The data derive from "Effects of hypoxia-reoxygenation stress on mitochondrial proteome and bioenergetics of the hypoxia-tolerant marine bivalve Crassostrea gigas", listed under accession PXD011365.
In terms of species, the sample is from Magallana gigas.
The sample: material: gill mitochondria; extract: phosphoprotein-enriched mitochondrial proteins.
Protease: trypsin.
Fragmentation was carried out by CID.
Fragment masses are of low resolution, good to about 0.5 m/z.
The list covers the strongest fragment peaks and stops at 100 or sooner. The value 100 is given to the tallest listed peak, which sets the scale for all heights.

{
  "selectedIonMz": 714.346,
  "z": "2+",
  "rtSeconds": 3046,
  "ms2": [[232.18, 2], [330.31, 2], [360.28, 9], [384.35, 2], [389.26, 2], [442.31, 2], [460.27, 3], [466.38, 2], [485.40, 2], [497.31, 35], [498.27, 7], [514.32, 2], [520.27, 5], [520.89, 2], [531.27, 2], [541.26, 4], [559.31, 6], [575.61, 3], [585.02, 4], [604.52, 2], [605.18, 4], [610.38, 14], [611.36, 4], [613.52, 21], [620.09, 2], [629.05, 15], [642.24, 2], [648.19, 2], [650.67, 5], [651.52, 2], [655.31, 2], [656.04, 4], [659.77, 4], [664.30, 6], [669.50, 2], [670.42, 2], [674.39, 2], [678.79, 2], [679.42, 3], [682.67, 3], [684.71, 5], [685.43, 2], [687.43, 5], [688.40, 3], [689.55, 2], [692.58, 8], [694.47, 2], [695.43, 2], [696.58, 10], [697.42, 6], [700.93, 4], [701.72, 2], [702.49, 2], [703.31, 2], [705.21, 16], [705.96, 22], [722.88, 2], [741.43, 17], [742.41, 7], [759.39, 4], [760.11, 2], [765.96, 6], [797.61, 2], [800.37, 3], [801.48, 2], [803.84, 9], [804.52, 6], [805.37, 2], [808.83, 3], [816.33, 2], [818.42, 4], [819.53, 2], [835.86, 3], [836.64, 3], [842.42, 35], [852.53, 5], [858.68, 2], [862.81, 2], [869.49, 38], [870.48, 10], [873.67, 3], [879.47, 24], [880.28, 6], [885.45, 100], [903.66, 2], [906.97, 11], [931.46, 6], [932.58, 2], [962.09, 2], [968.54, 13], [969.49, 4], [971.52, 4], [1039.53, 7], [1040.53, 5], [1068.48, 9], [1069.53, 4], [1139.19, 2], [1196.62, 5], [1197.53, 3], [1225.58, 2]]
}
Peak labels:
  360.28 y3
  497.31 y4
  610.38 y5
  741.43 y6
  869.49 y7
  968.54 y8
  1039.53 y9
  520.27 y9 2+
  613.52 y11 2+
  389.26 b4
  460.27 b5
  559.31 b6
  687.43 b7
  818.42 b8
  931.46 b9
  1068.48 b10
  1196.62 b11
  852.53 y7-NH3
  541.26 b6-H2O
  800.37 b8-H2O
  705.21 precursor-H2O 2+
  498.27 y4 13C
  611.36 y5 13C
  688.40 b7 13C
  742.41 y6 13C
  801.48 b8-H2O 13C
  819.53 b8 13C
  870.48 y7 13C
  932.58 b9 13C
  969.49 y8 13C
  1069.53 b10 13C
  1197.53 b11 13C
Candidate: AMGEAVQMIHQGR (near certain)
PTMs: none | Calculated monoisotopic mass: 1426.6809 Da | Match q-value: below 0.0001 | Precursor neutral mass: 1426.677 Da | Stretches of unproven order: A1-M2, G3-E4, G12-R13